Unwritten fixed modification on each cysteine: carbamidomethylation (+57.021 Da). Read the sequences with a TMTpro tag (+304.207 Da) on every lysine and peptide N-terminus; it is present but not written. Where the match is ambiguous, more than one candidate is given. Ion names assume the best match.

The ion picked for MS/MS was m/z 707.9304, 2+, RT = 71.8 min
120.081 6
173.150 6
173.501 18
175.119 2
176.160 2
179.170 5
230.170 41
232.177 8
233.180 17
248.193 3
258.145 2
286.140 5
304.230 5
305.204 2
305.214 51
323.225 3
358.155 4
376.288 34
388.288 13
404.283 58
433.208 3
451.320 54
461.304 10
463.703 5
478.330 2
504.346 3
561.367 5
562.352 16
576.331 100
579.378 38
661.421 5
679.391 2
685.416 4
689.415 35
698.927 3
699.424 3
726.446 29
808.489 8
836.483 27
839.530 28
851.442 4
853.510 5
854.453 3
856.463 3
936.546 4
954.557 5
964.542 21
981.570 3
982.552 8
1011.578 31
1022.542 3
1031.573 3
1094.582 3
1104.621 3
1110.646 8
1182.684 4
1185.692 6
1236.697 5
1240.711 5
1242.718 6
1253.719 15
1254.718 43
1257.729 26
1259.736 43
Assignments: immonium F (120.081) | int(GDL) (286.140) | whole tag (305.214) | a1+ (376.288) | b1+ (404.283) | int(GDLF) (433.208) | y1+ (451.320) | b2+ (461.304) | y2-H2O+ (561.367) | y2-NH3+ (562.352) | b3+ (576.331) | y2+ (579.378) | a4+ (661.421) | b4+ (689.415) | precursor-H2O++ (698.927) | precursor-NH3++ (699.424) | y3+ (726.446) | a5+ (808.489) | b5+ (836.483) | y4+ (839.530) | y5-H2O+ (936.546) | y5+ (954.557) | b6+ (964.542) | y6+ (1011.578)
Likeliest peptide: VGDLFQK, 99%
Modifications: only the fixed ones | Calculated mass: 1413.8477 Da | Error: -1.0 ppm | Matched intensity: 63% | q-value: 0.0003 | Protein's organism: Rattus norvegicus | Precursor neutral mass: 1413.846 Da | Order taken from the database: none

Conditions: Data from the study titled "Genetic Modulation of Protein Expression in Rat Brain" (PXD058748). Sampled organism(s): Rattus norvegicus. Sample details: material: whole brain. Enzyme: trypsin. Tandem mass spectra were obtained on Orbitrap Fusion by means of HCD fragmentation.